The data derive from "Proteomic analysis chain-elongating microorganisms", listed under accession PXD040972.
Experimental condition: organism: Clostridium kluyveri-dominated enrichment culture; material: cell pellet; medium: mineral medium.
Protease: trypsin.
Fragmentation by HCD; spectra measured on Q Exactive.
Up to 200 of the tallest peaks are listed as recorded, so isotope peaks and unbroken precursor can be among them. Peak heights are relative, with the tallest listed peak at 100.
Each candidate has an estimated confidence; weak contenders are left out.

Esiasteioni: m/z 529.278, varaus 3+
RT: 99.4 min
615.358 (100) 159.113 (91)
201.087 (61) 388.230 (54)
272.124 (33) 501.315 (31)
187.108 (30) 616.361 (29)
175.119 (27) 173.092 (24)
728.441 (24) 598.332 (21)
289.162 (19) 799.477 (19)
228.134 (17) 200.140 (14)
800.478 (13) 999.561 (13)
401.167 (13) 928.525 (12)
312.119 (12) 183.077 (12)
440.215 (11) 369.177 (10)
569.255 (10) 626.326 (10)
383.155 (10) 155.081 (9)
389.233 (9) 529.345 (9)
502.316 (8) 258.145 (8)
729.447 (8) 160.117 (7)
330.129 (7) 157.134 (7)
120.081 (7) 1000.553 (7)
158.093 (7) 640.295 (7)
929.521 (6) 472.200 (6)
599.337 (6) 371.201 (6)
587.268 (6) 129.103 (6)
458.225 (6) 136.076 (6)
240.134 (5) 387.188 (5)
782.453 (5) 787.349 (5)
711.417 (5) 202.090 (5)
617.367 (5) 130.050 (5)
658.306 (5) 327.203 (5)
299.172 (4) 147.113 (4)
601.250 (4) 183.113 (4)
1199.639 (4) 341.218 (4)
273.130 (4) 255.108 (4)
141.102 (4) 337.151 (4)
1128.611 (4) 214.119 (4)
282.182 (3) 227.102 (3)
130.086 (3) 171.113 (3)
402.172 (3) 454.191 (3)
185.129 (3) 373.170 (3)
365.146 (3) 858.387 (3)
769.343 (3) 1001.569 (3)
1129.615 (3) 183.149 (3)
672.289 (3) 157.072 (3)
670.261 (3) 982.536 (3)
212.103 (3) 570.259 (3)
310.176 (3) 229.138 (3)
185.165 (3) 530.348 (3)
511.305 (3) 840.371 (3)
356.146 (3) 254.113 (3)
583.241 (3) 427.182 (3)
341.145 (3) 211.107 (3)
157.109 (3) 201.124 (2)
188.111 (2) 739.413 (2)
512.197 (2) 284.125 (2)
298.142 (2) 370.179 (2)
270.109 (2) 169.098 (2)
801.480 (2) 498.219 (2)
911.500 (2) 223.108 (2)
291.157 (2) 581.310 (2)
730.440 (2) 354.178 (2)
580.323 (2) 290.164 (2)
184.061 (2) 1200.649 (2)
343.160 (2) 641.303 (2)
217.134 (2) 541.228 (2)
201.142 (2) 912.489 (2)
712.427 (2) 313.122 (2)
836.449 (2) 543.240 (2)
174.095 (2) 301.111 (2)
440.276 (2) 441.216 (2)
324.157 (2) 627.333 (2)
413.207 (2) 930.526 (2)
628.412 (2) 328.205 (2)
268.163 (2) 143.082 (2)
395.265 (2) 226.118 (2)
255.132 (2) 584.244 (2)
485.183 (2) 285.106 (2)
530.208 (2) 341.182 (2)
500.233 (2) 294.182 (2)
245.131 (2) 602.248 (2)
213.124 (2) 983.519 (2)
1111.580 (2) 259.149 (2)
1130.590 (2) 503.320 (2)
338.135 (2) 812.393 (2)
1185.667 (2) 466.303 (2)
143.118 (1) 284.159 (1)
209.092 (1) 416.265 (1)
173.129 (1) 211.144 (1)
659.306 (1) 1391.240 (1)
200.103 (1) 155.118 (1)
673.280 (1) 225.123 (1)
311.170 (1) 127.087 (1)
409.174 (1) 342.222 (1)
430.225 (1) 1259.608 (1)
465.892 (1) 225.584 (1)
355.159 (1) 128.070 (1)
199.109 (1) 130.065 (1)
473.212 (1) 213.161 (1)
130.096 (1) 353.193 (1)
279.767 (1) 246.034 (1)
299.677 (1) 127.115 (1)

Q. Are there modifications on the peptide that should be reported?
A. Nope.

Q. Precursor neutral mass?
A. Multiplying (m/z − 1.00728) by 3 gives a neutral mass of 1584.812 Da.

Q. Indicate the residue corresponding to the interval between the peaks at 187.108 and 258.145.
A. Gap: 71.037 | Match: alanine (A) | Residue mass: 71.037

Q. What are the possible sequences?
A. SVAEAEAEAINLVNR
How sure: 99%

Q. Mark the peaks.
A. 175.12 y1 | 289.16 y2 | 388.23 y3 | 501.32 y4 | 615.36 y5 | 728.44 y6 | 799.48 y7 | 928.53 y8 | 999.56 y9 | 1128.61 y10 | 1199.64 y11 | 187.11 b2 | 258.15 b3 | 387.19 b4 | 458.23 b5 | 587.27 b6 | 658.31 b7 | 787.35 b8 | 858.39 b9 | 157.11 y1-H2O | 158.09 y1-NH3 | 371.20 y3-NH3 | 598.33 y5-NH3 | 711.42 y6-NH3 | 782.45 y7-NH3 | 911.50 y8-NH3 | 982.54 y9-NH3 | 1111.58 y10-NH3 | 169.10 b2-H2O | 240.13 b3-H2O | 369.18 b4-H2O | 440.22 b5-H2O | 569.26 b6-H2O | 640.30 b7-H2O | 769.34 b8-H2O | 840.37 b9-H2O | 159.11 a2 | 143.12 int. VA-CO | 157.13 int. AI-CO | 171.11 int. VA | 173.09 int. AE-CO | 183.08 int. AE-H2O | 185.13 int. AI | 185.17 int. LV-CO | 200.14 int. IN-CO | 201.09 int. AE | 213.16 int. LV | 214.12 int. VN | 228.13 int. IN | 254.11 int. AEA-H2O | 272.12 int. AEA | 299.17 int. AIN | 312.12 int. EAE-H2O | 327.20 int. NLV | 330.13 int. EAE | 341.22 int. INL | 401.17 int. AEAE | 160.12 a2 isotope | 174.10 int. AE-CO isotope | 188.11 b2 isotope | 201.14 int. IN-CO isotope | 202.09 int. AE isotope | 229.14 int. IN isotope | 259.15 b3 isotope | 273.13 int. AEA isotope | 290.16 y2 isotope | 313.12 int. EAE-H2O isotope | 328.21 int. NLV isotope | 342.22 int. INL isotope | 370.18 b4-H2O isotope | 389.23 y3 isotope | 402.17 int. AEAE isotope | 441.22 b5-H2O isotope | 502.32 y4 isotope | 503.32 y4 2nd isotope | 570.26 b6-H2O isotope | 599.34 y5-NH3 isotope | 616.36 y5 isotope | 617.37 y5 2nd isotope | 641.30 b7-H2O isotope | 659.31 b7 isotope | 712.43 y6-NH3 isotope | 729.45 y6 isotope | 800.48 y7 isotope | 801.48 y7 2nd isotope | 929.52 y8 isotope | 930.53 y8 2nd isotope | 1129.62 y10 isotope | 1200.65 y11 isotope